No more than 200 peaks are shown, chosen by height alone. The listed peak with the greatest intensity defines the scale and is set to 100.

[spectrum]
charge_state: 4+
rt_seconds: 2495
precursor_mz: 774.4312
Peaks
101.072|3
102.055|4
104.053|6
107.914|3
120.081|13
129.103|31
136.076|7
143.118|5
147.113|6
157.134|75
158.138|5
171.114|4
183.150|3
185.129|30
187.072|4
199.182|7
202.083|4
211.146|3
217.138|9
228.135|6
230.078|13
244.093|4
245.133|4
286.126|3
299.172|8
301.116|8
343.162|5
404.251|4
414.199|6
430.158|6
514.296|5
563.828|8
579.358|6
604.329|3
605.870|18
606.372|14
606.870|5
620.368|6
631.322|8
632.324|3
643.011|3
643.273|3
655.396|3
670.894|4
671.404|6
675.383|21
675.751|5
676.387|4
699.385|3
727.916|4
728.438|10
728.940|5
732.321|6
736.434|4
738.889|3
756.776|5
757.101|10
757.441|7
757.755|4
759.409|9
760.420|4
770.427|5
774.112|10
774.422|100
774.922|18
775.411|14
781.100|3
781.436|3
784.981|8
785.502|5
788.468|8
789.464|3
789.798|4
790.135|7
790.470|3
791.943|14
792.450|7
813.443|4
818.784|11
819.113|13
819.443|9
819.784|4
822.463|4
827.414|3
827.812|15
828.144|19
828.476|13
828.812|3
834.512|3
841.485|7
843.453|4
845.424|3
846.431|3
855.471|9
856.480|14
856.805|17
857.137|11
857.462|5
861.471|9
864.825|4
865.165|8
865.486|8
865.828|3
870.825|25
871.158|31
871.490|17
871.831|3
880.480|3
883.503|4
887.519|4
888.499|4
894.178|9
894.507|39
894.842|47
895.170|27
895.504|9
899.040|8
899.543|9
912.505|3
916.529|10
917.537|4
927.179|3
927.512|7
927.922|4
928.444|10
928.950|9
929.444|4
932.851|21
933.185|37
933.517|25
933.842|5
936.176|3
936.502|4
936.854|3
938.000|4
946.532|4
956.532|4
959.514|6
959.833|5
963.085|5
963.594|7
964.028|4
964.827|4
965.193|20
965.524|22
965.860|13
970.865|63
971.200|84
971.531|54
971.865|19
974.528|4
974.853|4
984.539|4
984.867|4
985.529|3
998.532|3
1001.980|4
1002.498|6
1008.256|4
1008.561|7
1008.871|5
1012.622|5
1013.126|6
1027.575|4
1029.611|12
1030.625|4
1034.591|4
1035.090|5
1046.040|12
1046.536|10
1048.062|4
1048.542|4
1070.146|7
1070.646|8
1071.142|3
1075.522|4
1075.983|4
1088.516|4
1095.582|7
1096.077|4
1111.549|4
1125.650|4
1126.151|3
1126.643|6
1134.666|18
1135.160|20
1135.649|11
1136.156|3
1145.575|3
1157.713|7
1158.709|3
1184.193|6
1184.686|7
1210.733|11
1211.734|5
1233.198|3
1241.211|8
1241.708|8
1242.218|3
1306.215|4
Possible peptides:
- ALNDAENVEDVKEVLNAIKLQIGSQGAKK | near certain
Modified residues: none | Theoretical neutral mass: 3093.6670 Da | Precursor mass error: +9.3 ppm | Share of listed intensity explained: 54% | Backbone bonds with an ion: 22 of 28 | Taxon: Methanococcus maripaludis | Neutral mass: 3093.696 Da | Stretches of unproven order: N16-I18, G23-S24, Q25-K28
Peak annotations:
101.07: imm. Q
102.06: imm. E
129.10: y1-H2O+
143.12: IG-CO internal
147.11: y1+
157.13: a2+
158.14: a2+ isotope
171.11: IG internal
185.13: b2+
187.07: DA internal
202.08: ND-CO internal
228.14: LN internal
230.08: ND internal
244.09: EN internal
299.17: b3+
301.12: NDA internal
343.16: LND internal
414.20: b4+
430.16: NDAE internal
514.30: y5-NH3+
579.36: y11++
675.38: y7+
676.39: y7+ isotope
728.44: y14++
728.94: y14++ isotope
756.78: y21+++
784.98: y15++
788.47: y8+
827.81: y23+++
828.14: y23+++ isotope
828.48: y23+++ 2nd isotope
828.81: y23+++ 3rd isotope
834.51: y16++
855.47: b24+++
870.83: y24+++
871.16: y24+++ isotope
871.49: y24+++ 2nd isotope
871.83: y24+++ 3rd isotope
894.51: y25+++
894.84: y25+++ isotope
895.17: y25+++ 2nd isotope
895.50: y25+++ 3rd isotope
899.04: y17++
899.54: y17++ isotope
916.53: y9+
917.54: y9+ isotope
932.85: y26+++
933.19: y26+++ isotope
933.52: y26+++ 2nd isotope
963.09: y18++
963.59: y18++ isotope
970.87: y27+++
971.20: y27+++ isotope
971.53: y27+++ 2nd isotope
971.87: y27+++ 3rd isotope
1008.56: y28+++
1012.62: y19++
1013.13: y19++ isotope
1029.61: y10+
1070.15: y20++
1070.65: y20++ isotope
1071.14: y20++ 2nd isotope
1125.65: y21-H2O++
1126.15: y21-H2O++ isotope
1134.67: y21++
1135.16: y21++ isotope
1157.71: y11+
1158.71: y11+ isotope
1184.19: y22++
1184.69: y22++ isotope
1241.21: y23++
1241.71: y23++ isotope
1242.22: y23++ 2nd isotope
Probable co-eluting peptide: RKAMLQDIAVLTGGQVVSEDMGIKLENISVADLGTAK, 5+, precursor 775.03. Ions: b7+ 843.45, y9+ 861.47, b9+ 1027.58, b10+ 1126.64

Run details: The study's record names Nitratidesulfovibrio vulgaris str. Hildenborough and Methanococcus maripaludis S2. The digest was prepared with trypsin. Mass spectrometer Orbitrap Exploris 480, fragmentation HCD.